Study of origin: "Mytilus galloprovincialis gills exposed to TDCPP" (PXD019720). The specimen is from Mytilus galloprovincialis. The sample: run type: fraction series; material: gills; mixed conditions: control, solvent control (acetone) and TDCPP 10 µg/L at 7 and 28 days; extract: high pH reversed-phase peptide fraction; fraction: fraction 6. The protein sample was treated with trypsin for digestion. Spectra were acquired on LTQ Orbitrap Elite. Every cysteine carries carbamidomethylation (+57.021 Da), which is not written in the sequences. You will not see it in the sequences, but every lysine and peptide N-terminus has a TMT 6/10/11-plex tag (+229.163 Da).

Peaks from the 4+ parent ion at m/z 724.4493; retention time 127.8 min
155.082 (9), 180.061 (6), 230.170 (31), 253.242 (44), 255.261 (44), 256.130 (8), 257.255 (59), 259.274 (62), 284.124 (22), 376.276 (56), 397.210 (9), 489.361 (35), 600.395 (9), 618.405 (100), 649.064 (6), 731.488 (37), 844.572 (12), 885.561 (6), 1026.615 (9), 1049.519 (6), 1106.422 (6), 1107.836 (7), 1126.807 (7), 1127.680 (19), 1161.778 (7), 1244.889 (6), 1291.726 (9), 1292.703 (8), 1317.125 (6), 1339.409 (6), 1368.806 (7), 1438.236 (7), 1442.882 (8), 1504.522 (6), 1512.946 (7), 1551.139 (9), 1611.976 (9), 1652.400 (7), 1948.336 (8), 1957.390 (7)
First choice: VKVTKPDGSPAPGELIEIK
Confidence: fairly confident
Elemental formula: C121[13C]16H232N26[15N]4O36
Mass error: +0.6 ppm
Protein: Uncharacterized protein (MGAL_10B067178, A0A8B6BNE8)
Location: 376-394
Species: Mytilus galloprovincialis
Precursor neutral mass: 2893.768 Da
Assignments:
- 376.276: y_1
- 489.361: y_2
- 618.405: y_3
- 731.488: y_4
- 844.572: y_5
- 1127.680: y_8
- 600.395: y_3-H2O
- 256.130: internal SPA
- 284.124: internal PGE
- 397.210: internal PGEL
- 230.170: tag ion